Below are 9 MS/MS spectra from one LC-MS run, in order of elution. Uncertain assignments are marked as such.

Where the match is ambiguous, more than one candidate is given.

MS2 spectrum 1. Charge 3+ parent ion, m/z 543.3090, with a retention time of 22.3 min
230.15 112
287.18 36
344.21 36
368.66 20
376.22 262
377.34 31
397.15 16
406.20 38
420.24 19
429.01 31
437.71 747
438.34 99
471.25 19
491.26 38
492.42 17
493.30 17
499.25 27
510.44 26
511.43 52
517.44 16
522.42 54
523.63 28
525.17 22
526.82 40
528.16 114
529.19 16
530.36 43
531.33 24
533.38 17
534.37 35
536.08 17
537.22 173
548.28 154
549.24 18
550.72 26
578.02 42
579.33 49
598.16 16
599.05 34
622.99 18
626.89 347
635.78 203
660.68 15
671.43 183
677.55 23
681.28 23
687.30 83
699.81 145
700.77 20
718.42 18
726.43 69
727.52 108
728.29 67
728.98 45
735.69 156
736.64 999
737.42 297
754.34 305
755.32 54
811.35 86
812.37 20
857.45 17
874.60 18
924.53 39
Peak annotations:
376.22  y1 +K[TMT6plex]
491.26  y2 +D
548.28  y3 +G
437.71  y6^2 +GIR
550.72  y8^2 +PQ[Deamidated]
579.33  y9^2 +G
671.43  y11^2 +PS
287.18  b1 +[TMT6plex]-G
528.16  b4 +PSG
754.34  b6 +PQ[Deamidated]
811.35  b7 +G
406.20  b7^2
924.53  b8 +I
626.89  b11^2 +RGD
530.36  y3-H2O
687.30  y4-NH3
537.22  precursor-H2O^3
377.34  y1 isotope
529.19  b4 isotope
549.24  y3 isotope
755.32  b6 isotope
812.37  b7 isotope
First choice: [TMT6plex]-GPSGPQ[Deamidated]GIRGDK[TMT6plex] (98%)
PTMs: a TMT 6/10/11-plex tag on the N-terminus, deamidation on Q6 and a TMT 6/10/11-plex tag on K12

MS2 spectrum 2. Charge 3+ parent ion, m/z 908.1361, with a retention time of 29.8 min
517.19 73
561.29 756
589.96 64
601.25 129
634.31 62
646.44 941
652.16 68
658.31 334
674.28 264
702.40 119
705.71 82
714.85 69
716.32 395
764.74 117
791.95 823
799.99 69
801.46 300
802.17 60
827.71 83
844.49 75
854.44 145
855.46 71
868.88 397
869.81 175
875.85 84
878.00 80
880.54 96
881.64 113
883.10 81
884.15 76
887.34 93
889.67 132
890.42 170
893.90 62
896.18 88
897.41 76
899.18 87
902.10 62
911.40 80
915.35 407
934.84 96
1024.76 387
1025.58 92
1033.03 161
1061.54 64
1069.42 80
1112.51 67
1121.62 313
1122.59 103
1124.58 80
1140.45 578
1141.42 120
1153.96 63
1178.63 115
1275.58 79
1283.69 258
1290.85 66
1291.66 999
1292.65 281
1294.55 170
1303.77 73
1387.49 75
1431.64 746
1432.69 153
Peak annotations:
601.25  y4
658.31  y5 +G
854.44  y7 +PV
911.40  y8 +G
1121.62  y10 +PP[Oxidation]
561.29  y10^2
1178.63  y11 +G
589.96  y11^2
1291.66  y12 +P[Oxidation]
714.85  y13^2 +H
791.95  y15^2 +PG
827.71  y16^2 +A
1153.96  y24^2
674.28  b5
915.35  b8 +P[Oxidation]GA
1069.42  b10 +PG
1140.45  b11 +A
1294.55  b13 +PG
1431.64  b14 +H
716.32  b14^2
801.46  b16^2 +P[Oxidation]G
934.84  b19^2 +PP[Oxidation]G
1033.03  b21^2 +PV
1061.54  b22^2 +G
887.34  a8
1112.51  a11
646.44  y12^2 or y20^3
1024.76  y21^2 or y9
902.10  precursor-H2O^3
855.46  y7 isotope
1122.59  y10 isotope
1141.42  b11 isotope
1292.65  y12 isotope
1432.69  b14 isotope
First choice: [TMT6plex]-GENGSP[Oxidation]GAPGAPGHP[Oxidation]GPP[Oxidation]GPVGPAGK[TMT6plex] (65%)

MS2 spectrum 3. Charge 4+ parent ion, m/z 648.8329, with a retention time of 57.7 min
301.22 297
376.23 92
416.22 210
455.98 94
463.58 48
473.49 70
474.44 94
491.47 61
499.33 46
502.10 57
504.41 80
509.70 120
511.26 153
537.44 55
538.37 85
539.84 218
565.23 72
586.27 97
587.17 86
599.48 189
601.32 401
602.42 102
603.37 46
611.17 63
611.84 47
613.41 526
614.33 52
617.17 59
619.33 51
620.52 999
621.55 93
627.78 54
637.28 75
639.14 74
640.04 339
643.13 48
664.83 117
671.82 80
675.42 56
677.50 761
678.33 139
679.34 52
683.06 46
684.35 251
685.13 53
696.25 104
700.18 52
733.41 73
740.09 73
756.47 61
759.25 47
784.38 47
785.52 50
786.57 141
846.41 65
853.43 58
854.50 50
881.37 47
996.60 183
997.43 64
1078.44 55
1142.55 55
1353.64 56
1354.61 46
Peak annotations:
376.23  y1 +K[TMT6plex]
504.41  y3 +GA
601.32  y4 +P
301.22  y4^2
1142.55  y10
620.52  y11^2 +P
684.35  y13^2 +AG
416.22  b2 +[TMT6plex]-GE
586.27  b4 +P[Oxidation]G
853.43  b7 +PP[Oxidation]G
1078.44  b10 +PAG
539.84  b10^2
613.41  b11^2 +F
1353.64  b13 +AG
677.50  b13^2
846.41  b17^2
996.60  b20^2 +DGQ
675.42  y13-H2O^2
511.26  b3-H2O
640.04  b12-H2O^2 or y12-H2O^2
786.57  y15^2 or y6
602.42  y4 isotope
1354.61  b13 isotope
First choice: [TMT6plex]-GEP[Oxidation]GPP[Oxidation]GPAGFAGPP[Oxidation]GADGQPGAK[TMT6plex] (35%)

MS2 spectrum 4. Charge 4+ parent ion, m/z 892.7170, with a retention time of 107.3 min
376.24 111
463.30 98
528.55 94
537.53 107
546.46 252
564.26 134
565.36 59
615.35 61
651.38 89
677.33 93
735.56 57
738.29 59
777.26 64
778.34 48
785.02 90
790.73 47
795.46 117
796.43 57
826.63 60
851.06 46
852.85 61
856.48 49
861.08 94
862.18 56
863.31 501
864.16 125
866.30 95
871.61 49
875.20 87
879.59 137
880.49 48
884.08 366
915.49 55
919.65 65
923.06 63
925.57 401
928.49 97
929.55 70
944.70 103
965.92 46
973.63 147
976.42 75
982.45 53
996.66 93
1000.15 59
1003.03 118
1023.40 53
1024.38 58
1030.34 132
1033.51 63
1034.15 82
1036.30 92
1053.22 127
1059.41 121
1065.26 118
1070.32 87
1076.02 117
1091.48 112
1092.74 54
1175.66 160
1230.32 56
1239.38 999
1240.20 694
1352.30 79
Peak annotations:
376.24  y1 +K[TMT6plex]
463.30  y2 +S
564.26  y3 +T
651.38  y4 +S
738.29  y5 +S
795.46  y6 +G
866.30  y7 +A
1091.48  y9 +PQ
546.46  y9^2
1076.02  y28^3
928.49  b6
785.02  b12^2
863.31  b13^2 +R
1033.51  b16^2 +PEN[Deamidated]
1239.38  b20^2
1053.22  b17-H2O^2
565.36  y3 isotope
796.43  y6 isotope
929.55  b6 isotope
First choice: [TMT6plex]-IQVMVQPSEDIVRPEN[Deamidated]GPEQPQAGSSTSK[TMT6plex] (35%); or [TMT6plex]-IQVMVQPSEDIVR[Deamidated]PENGPEQPQAGSSTSK[TMT6plex] (20%); or [TMT6plex]-IQVMVQ[Deamidated]PSEDIVRPENGPEQPQAGSSTSK[TMT6plex] (10%); or [TMT6plex]-IQ[Deamidated]VMVQPSEDIVRPENGPEQPQAGSSTSK[TMT6plex] (10%)
The site of the modification is ambiguous.

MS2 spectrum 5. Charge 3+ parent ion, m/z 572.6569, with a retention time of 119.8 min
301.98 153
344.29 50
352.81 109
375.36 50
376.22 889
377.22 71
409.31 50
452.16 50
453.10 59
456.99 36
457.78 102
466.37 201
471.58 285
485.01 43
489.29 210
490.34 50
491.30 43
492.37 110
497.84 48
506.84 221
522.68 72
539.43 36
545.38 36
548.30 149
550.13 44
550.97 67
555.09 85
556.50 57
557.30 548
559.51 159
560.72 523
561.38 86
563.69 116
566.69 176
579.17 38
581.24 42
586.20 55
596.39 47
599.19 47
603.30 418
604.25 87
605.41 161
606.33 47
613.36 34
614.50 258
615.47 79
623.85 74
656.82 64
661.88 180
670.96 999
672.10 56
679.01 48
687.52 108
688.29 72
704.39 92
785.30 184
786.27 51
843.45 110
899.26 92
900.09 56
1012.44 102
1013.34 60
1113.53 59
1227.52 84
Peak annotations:
376.22  y1 +K[TMT6plex]
489.29  y2 +I
603.30  y3 +N
704.39  y4 +T
352.81  y4^2
409.31  y5^2 +L
466.37  y6^2 +N
559.51  y7^2 +W
623.85  y8^2 +E
599.19  b5
785.30  b6 +W
899.26  b7 +N
1012.44  b8 +L
506.84  b8^2
1113.53  b9 +T
557.30  b9^2
1227.52  b10 +N
614.50  b10^2
670.96  b11^2 +I
452.16  b4-H2O
453.10  b4-NH3
581.24  b5-H2O
497.84  b8-H2O^2
548.30  b9-H2O^2
605.41  b10-H2O^2
661.88  b11-H2O^2
566.69  precursor-H2O^3
377.22  y1 isotope
490.34  y2 isotope
604.25  y3 isotope
786.27  b6 isotope
900.09  b7 isotope
1013.34  b8 isotope
First choice: EVIQEWNLTNIK[TMT6plex] (99%)
PTMs: a TMT 6/10/11-plex tag on K12

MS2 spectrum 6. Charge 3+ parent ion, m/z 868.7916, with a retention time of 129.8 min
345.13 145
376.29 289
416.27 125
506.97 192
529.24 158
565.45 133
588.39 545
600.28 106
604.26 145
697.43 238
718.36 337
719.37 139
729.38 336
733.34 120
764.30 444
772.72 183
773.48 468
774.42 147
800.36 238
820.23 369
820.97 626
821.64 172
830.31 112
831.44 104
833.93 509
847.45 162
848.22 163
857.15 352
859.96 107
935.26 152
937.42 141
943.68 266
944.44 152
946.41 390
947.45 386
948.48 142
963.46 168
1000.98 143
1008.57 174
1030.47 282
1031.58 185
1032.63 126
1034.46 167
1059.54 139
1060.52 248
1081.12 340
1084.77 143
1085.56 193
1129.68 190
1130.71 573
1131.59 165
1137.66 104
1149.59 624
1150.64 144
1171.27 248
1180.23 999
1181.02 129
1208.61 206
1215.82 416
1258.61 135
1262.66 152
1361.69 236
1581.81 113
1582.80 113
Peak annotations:
345.13  y3 +VAR
604.26  y5 +C[Carbamidomethyl]V
718.36  y6 +N
946.41  y8 +DL
1059.54  y9 +L
733.34  b5
830.31  b6 +P
1030.47  b8 +TV
1129.68  b9 +V
565.45  b9^2
1258.61  b10 +E
773.48  b13^2 +GQ[Deamidated]T
1000.98  b17^2
1081.12  b18^2 +C[Carbamidomethyl]
1130.71  b19^2 +V
1180.23  b20^2 +V
1215.82  b21^2 +A
764.30  b13-H2O^2
820.97  b14-H2O^2
1171.27  b20-H2O^2
719.37  y6 isotope
1031.58  b8 isotope
First choice: [TMT6plex]-IESSSPTVVEGQ[Deamidated]TLDLNC[Carbamidomethyl]VVAR (65%); or [TMT6plex]-IESSSPTVVEGQTLDLNC[Carbamidomethyl]VVAR isolated at M+1 (10%); or [TMT6plex]-IESSSPTVVEGQTLDLN[Deamidated]C[Carbamidomethyl]VVAR (10%)

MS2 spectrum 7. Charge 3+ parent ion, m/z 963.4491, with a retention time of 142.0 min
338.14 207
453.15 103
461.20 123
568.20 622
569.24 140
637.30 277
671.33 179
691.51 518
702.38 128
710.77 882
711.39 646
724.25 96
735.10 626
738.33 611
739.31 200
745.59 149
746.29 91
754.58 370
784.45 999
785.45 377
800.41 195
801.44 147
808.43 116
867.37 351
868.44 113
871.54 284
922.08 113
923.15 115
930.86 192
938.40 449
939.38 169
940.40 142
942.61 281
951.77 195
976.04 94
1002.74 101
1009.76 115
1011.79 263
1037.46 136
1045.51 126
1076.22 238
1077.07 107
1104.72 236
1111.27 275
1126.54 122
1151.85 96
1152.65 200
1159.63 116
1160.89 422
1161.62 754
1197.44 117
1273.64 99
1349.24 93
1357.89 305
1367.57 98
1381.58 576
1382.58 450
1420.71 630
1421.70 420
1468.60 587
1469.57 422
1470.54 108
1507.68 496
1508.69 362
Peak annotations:
338.14  y2 +YR
453.15  y3 +D
568.20  y4 +D
738.33  y6 +GL
867.37  y7 +E
938.40  y8 +A
1037.46  y9 +V
1197.44  y10 +C[Carbamidomethyl]
1381.58  y12 +PS
691.51  y12^2
1468.60  y13 +S
735.10  y13^2
808.43  y14^2 +F
1009.76  y18^2
461.20  b2 +[TMT6plex]-AC[Carbamidomethyl]
671.33  b4 +PL
784.45  b5 +I
871.54  b6 +S
1045.51  b8 +SS
1159.63  b9 +N
1273.64  b10 +N
637.30  b10^2
1420.71  b11 +F
1507.68  b12 +S
754.58  b12^2
976.04  b16^2
1011.79  b17^2 +A
1076.22  b18^2 +E
1104.72  b19^2 +G
1160.89  b20^2 +L
1357.89  b23^2 +DDY
745.59  b12-H2O^2
569.24  y4 isotope
739.31  y6 isotope
785.45  b5 isotope
868.44  y7 isotope
939.38  y8 isotope
1382.58  y12 isotope
1421.70  b11 isotope
1469.57  y13 isotope
1508.69  b12 isotope
First choice: [TMT6plex]-AC[Carbamidomethyl]PLISSSNNFSPSC[Carbamidomethyl]VAEGLDDYR (99%)
PTMs: a TMT 6/10/11-plex tag on the N-terminus, carbamidomethylation on C2 and carbamidomethylation on C15

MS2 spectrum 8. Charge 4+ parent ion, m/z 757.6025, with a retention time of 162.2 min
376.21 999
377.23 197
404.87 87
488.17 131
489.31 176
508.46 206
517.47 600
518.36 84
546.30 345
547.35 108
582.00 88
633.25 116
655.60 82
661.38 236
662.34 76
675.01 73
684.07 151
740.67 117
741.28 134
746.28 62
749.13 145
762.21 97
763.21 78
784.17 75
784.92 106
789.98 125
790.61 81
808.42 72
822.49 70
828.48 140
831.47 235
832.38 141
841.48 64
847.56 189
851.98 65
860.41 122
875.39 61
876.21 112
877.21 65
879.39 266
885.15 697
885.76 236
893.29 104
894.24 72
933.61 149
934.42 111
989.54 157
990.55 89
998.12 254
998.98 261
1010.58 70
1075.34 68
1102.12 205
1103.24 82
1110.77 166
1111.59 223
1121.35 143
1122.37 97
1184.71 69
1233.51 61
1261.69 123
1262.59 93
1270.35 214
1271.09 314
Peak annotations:
376.21  y1 +K[TMT6plex]
489.31  y2 +L
546.30  y3 +G
661.38  y4 +D
808.42  y5 +F
404.87  y5^2
879.39  y6 +A
517.47  y8^2 +PG
582.00  y9^2 +E
633.25  b5
762.21  b6 +E
893.29  b7 +M
1121.35  b10 +GGN
831.47  b15^2
933.61  b17^2 +GF
998.12  b18^2 +E
1075.34  b20^2 +PG
875.39  b7-H2O
876.21  b7-NH3
822.49  b15-H2O^2
377.23  y1 isotope
547.35  y3 isotope
662.34  y4 isotope
877.21  b7-NH3 isotope
894.24  b7 isotope
1122.37  b10 isotope
First choice: NMNC[Carbamidomethyl]IEMGGNPLENSGFEPGAFDGLK[TMT6plex] (99%)
PTMs: carbamidomethylation on C4 and a TMT 6/10/11-plex tag on K26

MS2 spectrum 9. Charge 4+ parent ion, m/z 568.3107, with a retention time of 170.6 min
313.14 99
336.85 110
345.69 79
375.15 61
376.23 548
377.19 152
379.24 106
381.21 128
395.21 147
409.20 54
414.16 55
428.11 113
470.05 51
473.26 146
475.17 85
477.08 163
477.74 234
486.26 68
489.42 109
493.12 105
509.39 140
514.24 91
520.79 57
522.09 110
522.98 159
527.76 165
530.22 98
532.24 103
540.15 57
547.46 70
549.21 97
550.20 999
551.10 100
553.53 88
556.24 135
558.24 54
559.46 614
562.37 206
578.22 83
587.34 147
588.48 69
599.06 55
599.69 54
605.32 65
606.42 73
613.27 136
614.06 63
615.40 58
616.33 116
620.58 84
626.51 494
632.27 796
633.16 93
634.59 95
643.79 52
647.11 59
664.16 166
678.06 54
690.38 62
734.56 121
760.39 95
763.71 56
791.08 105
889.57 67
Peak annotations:
376.23  y1 +K[TMT6plex]
475.17  y2 +V
562.37  y3 +S
690.38  y4 +Q
345.69  y4^2
643.79  y9^2
414.16  b4
549.21  b10^2
734.56  b13^2 +QEL
791.08  b14^2 +I
613.27  b6 or b11^2
377.19  y1 isotope
First choice: GQVEQANQELQELIQSVK[TMT6plex] (99%)
PTMs: a TMT 6/10/11-plex tag on K18

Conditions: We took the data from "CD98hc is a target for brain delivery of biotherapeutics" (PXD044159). The sample was taken from Homo sapiens. The enzyme used for digestion was trypsin. These are CID spectra acquired on Orbitrap Fusion. Fragments were measured at unit resolution, so match them within 0.5 m/z.